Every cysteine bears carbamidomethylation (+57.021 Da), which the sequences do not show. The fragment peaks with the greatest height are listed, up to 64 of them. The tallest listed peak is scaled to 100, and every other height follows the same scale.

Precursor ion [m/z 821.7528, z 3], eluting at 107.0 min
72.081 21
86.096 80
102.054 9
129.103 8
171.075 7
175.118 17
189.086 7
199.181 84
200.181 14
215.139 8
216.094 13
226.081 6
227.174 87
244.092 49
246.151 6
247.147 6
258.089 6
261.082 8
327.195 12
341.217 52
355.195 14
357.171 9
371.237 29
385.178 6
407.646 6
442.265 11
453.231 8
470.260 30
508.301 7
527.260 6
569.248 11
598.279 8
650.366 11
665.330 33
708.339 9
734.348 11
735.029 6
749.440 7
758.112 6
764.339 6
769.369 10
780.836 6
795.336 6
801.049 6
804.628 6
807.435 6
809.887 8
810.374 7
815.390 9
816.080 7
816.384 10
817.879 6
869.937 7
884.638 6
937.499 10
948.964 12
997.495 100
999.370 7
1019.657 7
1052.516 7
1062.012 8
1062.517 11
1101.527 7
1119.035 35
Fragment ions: 175.118 = y1; 371.237 = y3; 508.301 = y4; 650.366 = y6; 749.440 = y7; 937.499 = y9; 1052.516 = y10; 869.937 = y16^2; 948.964 = y18^2; 997.495 = y19^2; 1062.012 = y20^2; 708.339 = y20^3; 1119.035 = y21^2; 227.174 = b2; 341.217 = b3; 470.260 = b4; 453.231 = b4-NH3; 199.181 = a2; 442.265 = a4; 816.080 = parent-NH3^3; 226.081 = int NE-H2O; 244.092 = int NE; 355.195 = int PSAV; 72.081 = imm V; 86.096 = imm L/I; 102.054 = imm E; 1062.517 = y20^2 M+1
Sequence: LINEPSAVVDEMLDGMVAAHPVR, probability 0.99
Chemical formula: C106H175N29O34S2 | Theoretical neutral mass: 2462.2298 Da | Precursor error: +2.8 ppm | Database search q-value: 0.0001 | Neutral mass: 2462.237 Da

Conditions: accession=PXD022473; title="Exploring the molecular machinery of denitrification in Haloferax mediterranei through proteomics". The origin of the sample is Haloferax mediterranei ATCC 33500. Sample conditions: strain: R-4 (ATCC 33500); material: membrane fraction (detergent micelles); genotype: wild type; treatment: anaerobic with 50 mM nitrate (denitrifying); time: 6 days anaerobic incubation; medium: 20% salt water with 0.5% yeast extract; extract: Triton X-100 solubilised membrane proteins; method: reversed-phase peptide LC, positive ESI QTOF, Auto MS/MS. Protein cleavage by trypsin. Ion dissociation was performed by CID.